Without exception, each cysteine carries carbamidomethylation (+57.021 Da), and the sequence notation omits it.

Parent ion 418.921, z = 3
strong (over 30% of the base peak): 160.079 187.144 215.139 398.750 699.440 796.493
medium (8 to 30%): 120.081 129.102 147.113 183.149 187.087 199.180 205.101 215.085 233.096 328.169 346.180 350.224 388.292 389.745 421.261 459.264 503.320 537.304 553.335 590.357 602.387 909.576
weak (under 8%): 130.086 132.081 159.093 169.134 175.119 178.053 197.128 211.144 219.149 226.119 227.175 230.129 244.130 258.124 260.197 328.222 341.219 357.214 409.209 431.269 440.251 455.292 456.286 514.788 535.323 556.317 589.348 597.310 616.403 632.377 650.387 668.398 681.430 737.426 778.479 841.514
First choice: MTILPPVDKLK
ID confidence: confident
Calculated mass: 1253.7417 Da; Explained intensity: 79%; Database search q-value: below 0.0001; From protein: Alanine aminotransferase 2 (Gpt2, Q8BGT5); Position in protein: 494-504; Protein's organism: Mus musculus; Observed mass: 1253.741 Da
Labelled peaks: 129.102 -> y1-H2O+; 130.086 -> y1-NH3+; 147.113 -> y1+; 169.134 -> PV-CO internal; 183.149 -> LP-CO internal; 187.144 -> TI-CO internal; 197.128 -> PV internal; 199.180 -> IL-CO internal; 205.101 -> a2+; 211.144 -> LP internal; 215.085 -> b2-H2O+; 215.139 -> TI internal; 227.175 -> IL internal; 233.096 -> b2+; 244.130 -> DK internal; 260.197 -> y2+; 328.169 -> b3-H2O+; 328.222 -> TIL internal; 341.219 -> y6-H2O++; 346.180 -> b3+; 350.224 -> y6++; 357.214 -> DKL internal; 388.292 -> y3+; 389.745 -> y7-H2O++; 398.750 -> y7++; 409.209 -> PPVD internal; 431.269 -> a4+; 440.251 -> PVDK internal; 455.292 -> y8++; 459.264 -> b4+; 503.320 -> y4+; 537.304 -> PPVDK internal; 553.335 -> PVDKL internal; 556.317 -> b5+; 602.387 -> y5+; 650.387 -> PPVDKL internal; 681.430 -> y6-H2O+; 699.440 -> y6+; 778.479 -> y7-H2O+; 796.493 -> y7+; 909.576 -> y8+

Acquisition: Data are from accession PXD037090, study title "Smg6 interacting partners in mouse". The analysed material came from Mus musculus. Sample conditions: material: chromatoid body from testis; genotype: Smg6 germ-cell conditional knockout (Ngn3-Cre); extract: DDX4 immunoprecipitation (chromatoid body isolation). The proteins were cleaved with trypsin. Setup: LTQ Orbitrap Elite, HCD.